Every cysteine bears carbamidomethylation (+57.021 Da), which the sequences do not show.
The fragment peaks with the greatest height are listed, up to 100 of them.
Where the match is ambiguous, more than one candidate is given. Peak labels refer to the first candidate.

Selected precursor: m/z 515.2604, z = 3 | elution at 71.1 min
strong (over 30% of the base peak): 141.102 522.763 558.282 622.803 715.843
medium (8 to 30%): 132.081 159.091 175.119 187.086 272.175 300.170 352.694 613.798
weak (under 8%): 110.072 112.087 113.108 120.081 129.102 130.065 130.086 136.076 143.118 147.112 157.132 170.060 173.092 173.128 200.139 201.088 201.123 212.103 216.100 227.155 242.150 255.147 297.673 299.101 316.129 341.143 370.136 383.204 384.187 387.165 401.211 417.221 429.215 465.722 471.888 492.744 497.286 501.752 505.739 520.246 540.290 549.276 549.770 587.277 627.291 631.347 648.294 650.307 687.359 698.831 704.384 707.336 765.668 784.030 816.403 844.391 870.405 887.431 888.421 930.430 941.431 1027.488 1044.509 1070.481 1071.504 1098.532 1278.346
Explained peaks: 175.119 (y(1) +R); 401.211 (y(3) +PE); 704.384 (y(5) +FR); 352.694 (y(5)^2); 522.763 (y(8)^2 +PNE); 558.282 (y(9)^2 +A); 622.803 (y(10)^2 +E); 715.843 (y(11)^2 +W); 300.170 (b(2) +LW); 429.215 (b(3) +E); 383.204 (y(3)-18); 384.187 (y(3)-17); 540.290 (y(4)-17); 687.359 (y(5)-17); 816.403 (y(6)-17); 465.722 (y(7)-17^2); 1027.488 (y(8)-17); 1098.532 (y(9)-17); 549.276 (y(9)-18^2); 549.770 (y(9)-17^2); 613.798 (y(10)-18^2); 707.336 (y(11)-17^2); 272.175 (a(2)); 173.092 (int. EA-28); 201.088 (int. EA); 212.103 (int. PN); 316.129 (int. WE); 341.143 (int. PNE); 387.165 (int. WEA); 112.087 (imm. R-17); 120.081 (imm. F); 159.091 (imm. W)
Hits: {"LWEAPNEFRPER": "very strong"}
Mods: none | Monoisotopic mass: 1542.7579 Da | Intensity explained: 71% | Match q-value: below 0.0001 | Protein's organism: Bacillus atrophaeus | Measured neutral mass: 1542.759 Da

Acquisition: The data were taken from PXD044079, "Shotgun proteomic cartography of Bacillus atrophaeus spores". Sample origin: Bacillus atrophaeus ATCC 9372. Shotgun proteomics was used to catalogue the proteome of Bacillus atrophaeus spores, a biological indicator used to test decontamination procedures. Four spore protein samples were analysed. The sample: strain: ATCC 9372; material: spores; extract: SDS-PAGE single band, trypsin digest. The protease here was trypsin. Tandem mass spectra were obtained on Q Exactive HF.